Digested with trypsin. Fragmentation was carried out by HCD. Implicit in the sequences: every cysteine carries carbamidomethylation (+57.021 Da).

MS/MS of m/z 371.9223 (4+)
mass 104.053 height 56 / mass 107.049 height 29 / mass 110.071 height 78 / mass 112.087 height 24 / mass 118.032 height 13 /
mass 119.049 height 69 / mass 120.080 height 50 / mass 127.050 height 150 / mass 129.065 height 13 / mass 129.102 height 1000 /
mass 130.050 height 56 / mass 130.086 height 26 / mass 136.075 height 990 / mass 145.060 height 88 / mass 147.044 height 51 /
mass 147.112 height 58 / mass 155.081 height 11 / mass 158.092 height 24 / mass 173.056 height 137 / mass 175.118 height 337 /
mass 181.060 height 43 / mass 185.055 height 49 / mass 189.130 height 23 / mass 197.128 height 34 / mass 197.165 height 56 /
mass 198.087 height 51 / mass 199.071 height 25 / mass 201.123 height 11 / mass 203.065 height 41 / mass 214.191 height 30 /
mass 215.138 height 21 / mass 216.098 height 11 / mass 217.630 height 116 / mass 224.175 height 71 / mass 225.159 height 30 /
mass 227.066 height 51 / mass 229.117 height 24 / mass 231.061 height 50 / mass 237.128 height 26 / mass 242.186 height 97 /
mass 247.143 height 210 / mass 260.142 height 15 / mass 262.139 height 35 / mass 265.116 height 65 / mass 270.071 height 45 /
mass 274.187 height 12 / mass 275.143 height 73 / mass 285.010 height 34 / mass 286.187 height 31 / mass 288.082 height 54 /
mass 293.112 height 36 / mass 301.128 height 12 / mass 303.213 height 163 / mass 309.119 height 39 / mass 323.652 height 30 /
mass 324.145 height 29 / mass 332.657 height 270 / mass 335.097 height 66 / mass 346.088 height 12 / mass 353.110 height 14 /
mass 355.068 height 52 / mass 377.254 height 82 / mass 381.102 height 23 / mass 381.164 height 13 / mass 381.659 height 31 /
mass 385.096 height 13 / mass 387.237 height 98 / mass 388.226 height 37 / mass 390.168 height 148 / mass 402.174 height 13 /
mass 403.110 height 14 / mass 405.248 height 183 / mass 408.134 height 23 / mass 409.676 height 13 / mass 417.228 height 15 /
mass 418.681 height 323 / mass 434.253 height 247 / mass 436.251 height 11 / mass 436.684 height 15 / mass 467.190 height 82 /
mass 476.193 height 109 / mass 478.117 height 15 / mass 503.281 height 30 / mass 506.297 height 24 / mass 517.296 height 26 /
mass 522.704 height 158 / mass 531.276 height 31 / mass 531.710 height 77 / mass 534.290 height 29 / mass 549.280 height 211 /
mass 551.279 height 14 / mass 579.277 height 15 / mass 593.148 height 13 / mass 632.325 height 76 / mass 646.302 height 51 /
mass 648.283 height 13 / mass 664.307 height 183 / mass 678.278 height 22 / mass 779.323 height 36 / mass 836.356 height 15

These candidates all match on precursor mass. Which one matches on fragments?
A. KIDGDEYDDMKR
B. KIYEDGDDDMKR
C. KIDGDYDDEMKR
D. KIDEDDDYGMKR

Chosen: B (KIYEDGDDDMKR). Matches (b and y ions) = 9 for A, 15 for B, 5 for C and 5 for D.

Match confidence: secure, 99%
Ions assigned:
y1	175.118
y2	303.213
y3	434.253
y3++	217.630
y4	549.280
y4++	275.143
y5	664.307
y5++	332.657
y6++	390.168
y7	836.356
y7++	418.681
y8++	476.193
b2	242.186
b3	405.248
b4	534.290
y1-NH3	158.092
y2-NH3	286.187
y3-NH3	417.228
y5-H2O	646.302
y5-H2O++	323.652
y5-NH3++	324.145
y6-H2O++	381.164
y6-NH3++	381.659
y7-H2O++	409.676
y8-H2O++	467.190
y9-H2O++	531.710
b2-H2O	224.175
b2-NH3	225.159
b3-H2O	387.237
b3-NH3	388.226
a2	214.191
a3	377.254
a4	506.297
internal-DG-CO	145.060
internal-DG	173.056
internal-DD-CO	203.065
internal-DD	231.061
internal-MK	260.142
internal-YE-CO	265.116
internal-DGD	288.082
internal-YE	293.112
internal-DDD	346.088
internal-DGDD	403.110
imm. M	104.053
imm. R-NH3	112.087
imm. Y	136.075